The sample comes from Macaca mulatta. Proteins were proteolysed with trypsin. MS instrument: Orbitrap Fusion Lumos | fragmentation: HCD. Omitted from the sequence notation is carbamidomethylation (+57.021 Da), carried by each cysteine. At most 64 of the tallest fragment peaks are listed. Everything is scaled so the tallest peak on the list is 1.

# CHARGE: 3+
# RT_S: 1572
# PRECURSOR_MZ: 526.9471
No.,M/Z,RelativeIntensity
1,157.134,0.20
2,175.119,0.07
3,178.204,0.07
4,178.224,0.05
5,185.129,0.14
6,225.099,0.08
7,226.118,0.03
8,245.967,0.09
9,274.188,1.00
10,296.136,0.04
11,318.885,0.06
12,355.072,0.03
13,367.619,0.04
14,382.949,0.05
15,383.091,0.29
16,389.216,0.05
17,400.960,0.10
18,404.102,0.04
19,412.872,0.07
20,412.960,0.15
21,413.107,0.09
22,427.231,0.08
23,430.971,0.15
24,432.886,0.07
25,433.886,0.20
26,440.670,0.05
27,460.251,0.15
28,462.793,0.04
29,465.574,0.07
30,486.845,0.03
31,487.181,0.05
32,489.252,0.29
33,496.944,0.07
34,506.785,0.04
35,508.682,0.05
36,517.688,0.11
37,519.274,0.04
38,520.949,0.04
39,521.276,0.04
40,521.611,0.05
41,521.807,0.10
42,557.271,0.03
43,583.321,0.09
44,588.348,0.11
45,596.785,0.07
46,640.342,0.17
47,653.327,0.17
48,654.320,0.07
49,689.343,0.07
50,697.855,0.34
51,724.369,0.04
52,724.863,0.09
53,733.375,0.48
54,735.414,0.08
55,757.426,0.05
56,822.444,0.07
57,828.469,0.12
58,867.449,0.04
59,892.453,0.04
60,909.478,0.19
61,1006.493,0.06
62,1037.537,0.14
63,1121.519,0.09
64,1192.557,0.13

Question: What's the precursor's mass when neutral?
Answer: Using (m/z − 1.00728) × 3, the mass is 1577.819 Da.

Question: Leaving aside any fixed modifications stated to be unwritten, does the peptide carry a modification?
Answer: No.

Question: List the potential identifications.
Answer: IADNKQSSFKADVR
Estimated confidence: 0.99

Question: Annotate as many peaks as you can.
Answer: 157.134 a2, 175.119 y1, 185.129 b2, 274.188 y2, 389.216 y3, 427.231 y11 3+, 460.251 y4, 465.574 y12 3+, 489.252 y13 3+, 519.274 y9 2+, 520.949 precursor-H2O 3+, 521.276 precursor-NH3 3+, 521.611 precursor-NH3 3+ 13C, 583.321 y10 2+, 588.348 y5, 640.342 y11 2+, 653.327 b12 2+, 689.343 y12-NH3 2+, 697.855 y12 2+, 724.369 y13-H2O 2+, 724.863 y13-NH3 2+, 733.375 y13 2+, 735.414 y6, 822.444 y7, 892.453 y8-NH3, 909.478 y8, 1037.537 y9